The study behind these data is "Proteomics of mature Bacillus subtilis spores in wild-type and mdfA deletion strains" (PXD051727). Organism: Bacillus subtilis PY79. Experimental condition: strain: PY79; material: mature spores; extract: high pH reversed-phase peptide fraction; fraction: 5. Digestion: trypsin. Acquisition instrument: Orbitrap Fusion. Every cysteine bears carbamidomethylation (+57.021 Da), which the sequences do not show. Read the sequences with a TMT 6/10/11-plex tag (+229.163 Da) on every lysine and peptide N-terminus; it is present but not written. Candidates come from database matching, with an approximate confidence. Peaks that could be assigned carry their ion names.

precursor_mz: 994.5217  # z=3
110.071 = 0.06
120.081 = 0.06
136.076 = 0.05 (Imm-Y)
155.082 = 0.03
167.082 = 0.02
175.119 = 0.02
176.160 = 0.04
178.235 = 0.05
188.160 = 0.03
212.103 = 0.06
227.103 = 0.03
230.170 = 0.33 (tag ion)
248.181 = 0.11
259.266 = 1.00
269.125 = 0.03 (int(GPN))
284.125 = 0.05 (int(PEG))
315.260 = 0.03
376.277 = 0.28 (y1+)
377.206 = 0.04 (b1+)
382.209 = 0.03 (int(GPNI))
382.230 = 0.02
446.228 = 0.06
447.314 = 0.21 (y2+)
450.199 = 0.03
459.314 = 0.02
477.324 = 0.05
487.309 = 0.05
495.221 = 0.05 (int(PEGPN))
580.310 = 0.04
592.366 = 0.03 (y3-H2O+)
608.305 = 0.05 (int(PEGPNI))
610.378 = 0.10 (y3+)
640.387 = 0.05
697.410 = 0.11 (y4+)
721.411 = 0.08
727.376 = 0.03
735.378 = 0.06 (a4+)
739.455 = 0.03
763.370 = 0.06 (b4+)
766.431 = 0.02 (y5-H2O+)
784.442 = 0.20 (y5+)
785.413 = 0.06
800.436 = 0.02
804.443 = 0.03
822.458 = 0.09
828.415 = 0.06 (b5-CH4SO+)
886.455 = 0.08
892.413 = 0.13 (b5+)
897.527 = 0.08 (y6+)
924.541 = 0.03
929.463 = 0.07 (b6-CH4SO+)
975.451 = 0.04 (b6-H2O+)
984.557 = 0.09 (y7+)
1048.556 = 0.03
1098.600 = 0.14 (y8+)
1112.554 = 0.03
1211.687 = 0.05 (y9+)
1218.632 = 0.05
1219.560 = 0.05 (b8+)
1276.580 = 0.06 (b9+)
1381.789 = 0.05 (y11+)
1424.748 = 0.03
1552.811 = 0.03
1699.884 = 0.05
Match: M[Oxidation]CP[Oxidation]IETPEGPNIGLINSLSSYAK
Confidence in the match: 0.75
Close rivals: something else (prob. 0.25)
Precursor neutral mass: 2980.543 Da